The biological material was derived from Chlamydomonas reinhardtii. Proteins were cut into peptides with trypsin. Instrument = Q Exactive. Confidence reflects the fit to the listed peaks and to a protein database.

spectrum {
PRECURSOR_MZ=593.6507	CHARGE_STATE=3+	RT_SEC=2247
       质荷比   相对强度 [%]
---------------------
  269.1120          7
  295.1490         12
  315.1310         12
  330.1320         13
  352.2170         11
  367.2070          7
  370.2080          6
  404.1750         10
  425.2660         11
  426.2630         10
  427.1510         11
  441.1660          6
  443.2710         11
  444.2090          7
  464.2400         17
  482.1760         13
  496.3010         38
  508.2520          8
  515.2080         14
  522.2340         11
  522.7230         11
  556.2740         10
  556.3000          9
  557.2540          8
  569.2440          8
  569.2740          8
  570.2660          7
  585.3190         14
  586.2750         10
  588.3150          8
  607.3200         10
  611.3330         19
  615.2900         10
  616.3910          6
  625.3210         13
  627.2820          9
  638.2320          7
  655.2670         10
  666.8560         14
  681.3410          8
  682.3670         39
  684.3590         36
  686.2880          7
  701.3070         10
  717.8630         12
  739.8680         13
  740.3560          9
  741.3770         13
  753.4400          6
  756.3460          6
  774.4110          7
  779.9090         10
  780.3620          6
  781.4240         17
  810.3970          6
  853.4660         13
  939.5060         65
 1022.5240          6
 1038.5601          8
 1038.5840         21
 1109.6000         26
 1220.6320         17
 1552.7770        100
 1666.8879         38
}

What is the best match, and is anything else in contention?
IIGQEEAVSAVADAIHR 99%

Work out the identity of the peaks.
295.1490 -> y2-NH3, 315.1310 -> int. GQE, 330.1320 -> int. EEA, 425.2660 -> y3, 496.3010 -> y4, 611.3330 -> y5, 682.3670 -> y6, 684.3590 -> y13²⁺, 739.8680 -> y14-NH3²⁺, 741.3770 -> b7, 781.4240 -> y7, 939.5060 -> y9, 1038.5601 -> y10, 1109.6000 -> y11, 1220.6320 -> y12-H2O, 1552.7770 -> y15

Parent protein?
Clp R domain-containing protein (CHLRE_11g467575v5, A0A2K3D7B7), residues 661 to 677.

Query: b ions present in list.
b7.

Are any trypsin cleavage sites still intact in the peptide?
There are none.

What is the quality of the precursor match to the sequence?
Referenced to the computed m/z of 593.6514, the error is -1.1 ppm.